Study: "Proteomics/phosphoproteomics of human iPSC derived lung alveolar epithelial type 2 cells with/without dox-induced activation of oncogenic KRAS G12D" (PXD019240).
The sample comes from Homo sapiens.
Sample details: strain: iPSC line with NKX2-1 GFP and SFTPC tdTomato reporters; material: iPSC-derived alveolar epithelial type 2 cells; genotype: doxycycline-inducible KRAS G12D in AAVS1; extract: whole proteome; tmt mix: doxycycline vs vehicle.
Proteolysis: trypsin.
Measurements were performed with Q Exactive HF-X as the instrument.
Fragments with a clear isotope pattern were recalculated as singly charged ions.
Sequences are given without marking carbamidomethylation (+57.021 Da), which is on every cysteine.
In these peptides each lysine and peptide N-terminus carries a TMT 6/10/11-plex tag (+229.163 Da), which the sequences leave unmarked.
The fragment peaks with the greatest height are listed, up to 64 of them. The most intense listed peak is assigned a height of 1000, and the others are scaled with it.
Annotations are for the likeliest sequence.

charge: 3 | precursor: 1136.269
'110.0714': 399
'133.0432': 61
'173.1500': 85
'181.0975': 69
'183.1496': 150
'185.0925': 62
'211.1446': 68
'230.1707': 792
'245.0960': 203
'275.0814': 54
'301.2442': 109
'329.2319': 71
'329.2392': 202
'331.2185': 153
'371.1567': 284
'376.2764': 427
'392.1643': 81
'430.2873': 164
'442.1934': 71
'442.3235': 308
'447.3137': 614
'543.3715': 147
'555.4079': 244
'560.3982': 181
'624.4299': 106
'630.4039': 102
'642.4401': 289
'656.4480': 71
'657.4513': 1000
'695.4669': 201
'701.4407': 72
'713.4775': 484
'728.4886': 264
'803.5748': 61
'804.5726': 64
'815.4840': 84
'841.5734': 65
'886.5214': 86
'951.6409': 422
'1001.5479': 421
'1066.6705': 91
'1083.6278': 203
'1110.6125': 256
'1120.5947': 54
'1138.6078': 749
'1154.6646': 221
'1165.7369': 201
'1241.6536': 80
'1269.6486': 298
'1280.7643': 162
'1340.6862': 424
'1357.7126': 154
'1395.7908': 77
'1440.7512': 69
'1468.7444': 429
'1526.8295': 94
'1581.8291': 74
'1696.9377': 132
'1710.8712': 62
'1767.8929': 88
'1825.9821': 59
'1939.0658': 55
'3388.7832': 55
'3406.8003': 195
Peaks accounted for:
| m/z | ion |
|---|---|
| 230.1707 | tag ion |
| 1138.6078 | b9 |
| 447.3137 | y2 |
| 1468.7444 | b12 |
| 376.2764 | y1 |
| 1340.6862 | b11 |
| 951.6409 | y4 |
| 1001.5479 | b8 |
| 110.0714 | Imm-H |
| 1269.6486 | b10 |
| 1110.6125 | a9 |
| 1165.7369 | y6 |
| 3406.8003 | p |
| 430.2873 | b2 |
| 1280.7643 | y7 |
| 331.2185 | b1 |
| 543.3715 | b3 |
| 1696.9377 | y11 |
| 630.4039 | b4 |
| 1526.8295 | y9 |
| 1066.6705 | y5 |
| 1767.8929 | b15 |
| 886.5214 | b7 |
| 815.4840 | b6 |
| 1241.6536 | a10 |
| 1395.7908 | y8 |
| 1581.8291 | b13 |
| 701.4407 | b5 |
| 1440.7512 | a12 |
| 804.5726 | y3 |
| 1710.8712 | b14 |
| 1825.9821 | y12 |
| 1939.0658 | y13 |
| 1120.5947 | b9-H2O |
Peptide candidates:
  TVLSANADHMAQIEGLMDDVDFKAK, probability 99%
Mods: only the fixed ones
Theoretical neutral mass: 3405.7881 Da
Intensity explained: 58%
From protein: Hypoxia up-regulated protein 1 (HYOU1, Q9Y4L1)
Location: 318-342
Observed mass: 3405.785 Da